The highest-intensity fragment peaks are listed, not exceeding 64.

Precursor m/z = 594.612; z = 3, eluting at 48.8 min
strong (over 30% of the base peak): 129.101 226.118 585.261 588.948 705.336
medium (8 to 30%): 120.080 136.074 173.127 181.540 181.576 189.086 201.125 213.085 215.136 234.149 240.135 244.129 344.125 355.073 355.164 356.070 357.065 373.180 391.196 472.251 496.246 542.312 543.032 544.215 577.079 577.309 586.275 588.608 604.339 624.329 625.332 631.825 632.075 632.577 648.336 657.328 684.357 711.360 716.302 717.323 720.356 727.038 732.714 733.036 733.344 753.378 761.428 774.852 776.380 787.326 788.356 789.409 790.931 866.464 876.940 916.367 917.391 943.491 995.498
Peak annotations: {"y2+": 234.149, "y4+": 496.246, "y5+": 624.329, "y6+": 753.378, "y7+": 866.464, "y8+": 995.498, "y12++": 705.336, "b5+": 585.261, "b6+": 716.302, "b7+": 787.326, "b8+": 916.367, "b12++": 717.323, "b13++": 774.852, "b3-H2O+": 355.164, "p-H2O+++": 588.608, "p-NH3+++": 588.948, "KFD internal": 391.196, "immonium F": 120.080}
First choice: [+42.0106]-SDKPDMAEIEKFDKS
Probability correct: 99%
Molecular formula: C76H120N18O29S | Source protein: Thymosin beta-4 (TMSB4X, P62328) | Residues: 2-16 | Stretches of unproven order: S1-K3, P4-D5, K14-S15

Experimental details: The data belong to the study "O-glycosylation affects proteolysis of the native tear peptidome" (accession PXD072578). Material from Homo sapiens was analysed. Sample conditions: material: tear fluid; extract: endogenous peptides (10 kDa filtrate). Digestion: none; peptides measured without protease treatment. Recorded with HCD fragmentation (instrument: Orbitrap Eclipse).